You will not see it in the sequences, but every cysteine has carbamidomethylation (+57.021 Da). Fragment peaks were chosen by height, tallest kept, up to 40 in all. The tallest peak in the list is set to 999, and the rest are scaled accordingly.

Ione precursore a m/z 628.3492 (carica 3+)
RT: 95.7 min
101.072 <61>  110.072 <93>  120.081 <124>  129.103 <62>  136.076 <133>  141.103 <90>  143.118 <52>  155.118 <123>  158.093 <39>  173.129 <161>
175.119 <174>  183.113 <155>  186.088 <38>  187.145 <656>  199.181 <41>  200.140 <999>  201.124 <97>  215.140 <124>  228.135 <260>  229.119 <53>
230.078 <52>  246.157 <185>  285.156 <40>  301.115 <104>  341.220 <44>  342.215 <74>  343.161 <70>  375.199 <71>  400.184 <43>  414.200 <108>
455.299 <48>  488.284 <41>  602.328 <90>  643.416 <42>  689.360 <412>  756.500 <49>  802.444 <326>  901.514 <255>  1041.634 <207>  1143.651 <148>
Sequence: NILDNAVK(gg)VISNLEAR
Est. probability: 99%
Formula: C80H139N25O27 | Precursor mass error: -0.8 ppm | Cleavages seen: 11 of 15 | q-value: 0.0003 | Source protein: Gamma-secretase-activating protein (GSAP, A4D1B5) | Taxon: Homo sapiens | Precursor neutral mass: 1882.026 Da
Matched peaks: 175.119 y1+; 246.157 y2+; 375.199 y3+; 488.284 y4+; 602.328 y5+; 689.360 y6+; 802.444 y7+; 901.514 y8+; 1143.651 y9+; 228.135 b2+; 341.220 b3+; 158.093 y1-NH3+; 200.140 a2+; 173.129 int. IS-CO; 183.113 int. IS-H2O; 186.088 int. NA; 201.124 int. IS; 229.119 int. LD; 230.078 int. DN; 285.156 int. NAV; 301.115 int. DNA; 342.215 int. VK(gg); 343.161 int. LDN; 400.184 int. DNAV; 414.200 int. LDNA; 455.299 int. K(gg)VI

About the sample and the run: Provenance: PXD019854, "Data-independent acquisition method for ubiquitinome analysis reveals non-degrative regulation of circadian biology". The sample material stems from Homo sapiens. Sample details: strain: U2OS; material: cells; treatment: MG132 (proteasome inhibitor); dose: 10 µM; time: 4 h; medium: DMEM with 10% fetal bovine serum; extract: diGly (K-ε-GG) antibody enrichment; fraction: pool P2. Digestion: trypsin. Data were collected with HCD fragmentation on Q Exactive.